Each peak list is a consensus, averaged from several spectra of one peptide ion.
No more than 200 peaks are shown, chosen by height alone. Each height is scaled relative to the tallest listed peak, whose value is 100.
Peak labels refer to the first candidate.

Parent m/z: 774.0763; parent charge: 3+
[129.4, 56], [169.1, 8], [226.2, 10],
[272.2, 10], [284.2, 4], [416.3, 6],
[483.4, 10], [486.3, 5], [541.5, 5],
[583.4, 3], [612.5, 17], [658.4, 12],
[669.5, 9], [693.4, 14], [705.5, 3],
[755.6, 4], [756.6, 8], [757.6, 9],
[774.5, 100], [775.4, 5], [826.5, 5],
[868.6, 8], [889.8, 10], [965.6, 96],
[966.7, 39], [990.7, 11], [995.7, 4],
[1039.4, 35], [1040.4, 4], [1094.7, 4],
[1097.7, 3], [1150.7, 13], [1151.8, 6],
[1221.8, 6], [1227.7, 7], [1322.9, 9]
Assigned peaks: 226.2 = b2-H2O, 272.2 = y2, 483.4 = y9++, 541.5 = b11-H2O++, 658.4 = b6, 669.5 = b14-H2O++, 693.4 = y21+++, 755.6 = b7, 826.5 = b8, 868.6 = y8, 889.8 = y18++, 965.6 = y9, 966.7 = y9 13C, 990.7 = y20++, 1039.4 = y21++, 1150.7 = y11, 1151.8 = y11 13C, 1221.8 = y12, 1227.7 = b13, 1322.9 = y13
Proposed peptides: {"KDPTTDPATATAGKPAEPVSIPR": "almost certain"}
Formula: C100H166N28O35
Bonds covered: 13 of 22
Order not shown by the fragments: K1-D2, T9-A10, A16-I21, P22-R23

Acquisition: Sample organism: Zea mays. How were the ions fragmented? By HCD. The fragment scans are low resolution (about ±0.5 m/z).